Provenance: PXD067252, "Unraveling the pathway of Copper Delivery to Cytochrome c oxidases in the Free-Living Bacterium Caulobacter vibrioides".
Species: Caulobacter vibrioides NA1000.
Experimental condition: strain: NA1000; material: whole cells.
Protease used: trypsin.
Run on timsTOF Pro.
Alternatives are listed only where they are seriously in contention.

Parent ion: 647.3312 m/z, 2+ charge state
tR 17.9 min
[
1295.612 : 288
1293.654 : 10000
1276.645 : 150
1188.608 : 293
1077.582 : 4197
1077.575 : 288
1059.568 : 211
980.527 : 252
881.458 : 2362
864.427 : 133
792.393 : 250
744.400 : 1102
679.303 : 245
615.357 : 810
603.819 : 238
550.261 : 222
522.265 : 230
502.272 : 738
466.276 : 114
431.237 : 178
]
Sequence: SEPVHEIAAQGR
Reliability: 99%
Modifications: none
Chemical formula: C54H88N18O19
Cleavages seen: 8 of 11
Species: Caulobacter vibrioides
Measured neutral mass: 1292.648 Da
Cleavage: one end was not made by the enzyme
Order not shown by the fragments: A9-R12
Ion assignments:
ion	m/z
precursor+	1293.654
y10+	1077.582
y8+	881.458
y7+	744.400
y6+	615.357
y5+	502.272
y11-H2O+	1188.608
y9+	980.527
b7+	792.393
b6+	679.303
y11++	603.819
a5+	522.265
b5+	550.261
y10-H2O+	1059.568
y4+	431.237
y8-NH3+	864.427